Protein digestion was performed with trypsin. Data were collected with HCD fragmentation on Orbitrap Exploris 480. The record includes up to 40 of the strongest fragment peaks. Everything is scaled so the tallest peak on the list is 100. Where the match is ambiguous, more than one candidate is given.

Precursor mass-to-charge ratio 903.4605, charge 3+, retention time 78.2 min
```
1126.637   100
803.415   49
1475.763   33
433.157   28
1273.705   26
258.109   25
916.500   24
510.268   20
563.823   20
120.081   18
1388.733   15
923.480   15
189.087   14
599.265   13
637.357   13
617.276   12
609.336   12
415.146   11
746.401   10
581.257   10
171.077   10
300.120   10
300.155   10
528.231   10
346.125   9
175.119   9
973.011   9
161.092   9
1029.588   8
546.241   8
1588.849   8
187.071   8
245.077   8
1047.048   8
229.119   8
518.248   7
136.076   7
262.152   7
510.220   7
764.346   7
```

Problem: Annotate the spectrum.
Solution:
1126.637 y10
803.415 y7
1475.763 y13
433.157 b4
1273.705 y11
258.109 internal GEA
916.500 y8
510.268 y4
563.823 y10++
120.081 immonium F
1388.733 y12
923.480 y17++
189.087 b2
599.265 b6-H2O
637.357 y11++
617.276 b6
609.336 y5
415.146 b4-H2O
746.401 y6
171.077 b2-H2O
300.120 b3-H2O
300.155 internal DLA
528.231 b5-H2O
346.125 internal TED
175.119 y1
973.011 y18++
161.092 a2
1029.588 y9
546.241 b5
1588.849 y14
187.071 internal GE
245.077 internal ED
229.119 internal DL
518.248 a5
262.152 y2
764.346 b7

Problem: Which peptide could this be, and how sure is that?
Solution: STEDLAFVGEALSDFPLLGHVTFSR
Estimated probability: 99%
Alternative assignments: none